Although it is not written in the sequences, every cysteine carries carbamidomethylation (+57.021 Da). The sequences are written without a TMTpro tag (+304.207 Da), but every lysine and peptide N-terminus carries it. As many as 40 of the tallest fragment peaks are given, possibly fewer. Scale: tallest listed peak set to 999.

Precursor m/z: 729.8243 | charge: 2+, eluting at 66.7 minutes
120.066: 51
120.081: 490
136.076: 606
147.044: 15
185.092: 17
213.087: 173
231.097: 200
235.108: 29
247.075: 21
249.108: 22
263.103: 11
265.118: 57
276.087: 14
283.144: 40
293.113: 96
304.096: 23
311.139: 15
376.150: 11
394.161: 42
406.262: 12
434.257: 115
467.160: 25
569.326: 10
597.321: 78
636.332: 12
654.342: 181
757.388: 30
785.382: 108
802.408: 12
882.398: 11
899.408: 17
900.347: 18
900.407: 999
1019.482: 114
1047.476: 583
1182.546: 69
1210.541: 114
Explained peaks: y1 at 120.066 | y2 at 249.108 | b1 at 434.257 | b2 at 597.321 | b3 at 654.342 | b4 at 785.382 | b5 at 900.407 | b6 at 1047.476 | b7 at 1210.541 | y2-18 at 231.097 | y3-18 at 394.161 | b3-18 at 636.332 | b5-18 at 882.398 | a1 at 406.262 | a2 at 569.326 | a4 at 757.388 | a6 at 1019.482 | a7 at 1182.546 | int(DF-28) at 235.108 | int(MD) at 247.075 | int(DF) at 263.103 | int(YE-28) at 265.118 | int(FY-28) at 283.144 | int(YE) at 293.113 | int(GMD) at 304.096 | int(FY) at 311.139 | int(YGMD) at 467.160 | Imm-F at 120.081 | Imm-Y at 136.076
Potential peptides:
1. EYGMDFYET (high)
Monoisotopic mass: 1457.6345 Da | Cleavages seen: 8 of 8 | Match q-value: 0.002 | Order not shown by the fragments: none

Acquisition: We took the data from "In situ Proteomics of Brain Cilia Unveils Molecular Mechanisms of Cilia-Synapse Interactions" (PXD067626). The biological source of the sample is Mus musculus. The sample: extract: streptavidin-enriched biotinylated proteins; fraction: fraction 2. Proteins were subjected to digestion with trypsin. Fragmented by HCD.